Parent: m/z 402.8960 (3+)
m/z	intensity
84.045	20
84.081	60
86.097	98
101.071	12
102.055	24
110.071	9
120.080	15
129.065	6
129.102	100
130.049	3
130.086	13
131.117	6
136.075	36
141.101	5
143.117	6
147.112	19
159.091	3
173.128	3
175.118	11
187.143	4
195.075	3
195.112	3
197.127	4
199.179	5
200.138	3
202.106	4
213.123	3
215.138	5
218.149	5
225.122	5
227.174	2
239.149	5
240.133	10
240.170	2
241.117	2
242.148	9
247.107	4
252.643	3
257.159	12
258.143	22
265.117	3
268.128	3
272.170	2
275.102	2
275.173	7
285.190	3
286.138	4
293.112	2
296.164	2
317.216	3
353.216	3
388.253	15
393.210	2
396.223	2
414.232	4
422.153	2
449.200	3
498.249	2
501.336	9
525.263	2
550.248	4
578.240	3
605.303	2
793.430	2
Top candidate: [+57.0215]-VKEYELLQK (60%); else VK[+57.0215]EYELLQK (10%)
The site of the modification is ambiguous.
Ions assigned for the first candidate: 147.112 y1, 275.173 y2, 388.253 y3, 501.336 y4, 285.190 b2, 414.232 b3, 130.086 y1-NH3, 257.159 y2-H2O, 258.143 y2-NH3, 396.223 b3-H2O, 129.102 a1, 199.179 int(LL-CO), 227.174 int(LL), 242.148 int(LQ), 265.117 int(EY-CO), 275.102 int(EY-H2O), 293.112 int(EY), 422.153 int(EYE), 550.248 int(KEYE), 84.045 imm. E-H2O, 84.081 imm. K-NH3, 86.097 imm. L/I, 101.071 imm. Q, 102.055 imm. E, 136.075 imm. Y

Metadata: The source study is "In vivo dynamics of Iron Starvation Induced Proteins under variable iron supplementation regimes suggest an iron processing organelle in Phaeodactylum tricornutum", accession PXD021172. Sample from Phaeodactylum tricornutum. Conditions of this sample: material: cells. Digestion was done with trypsin. MS instrument: Q Exactive Plus.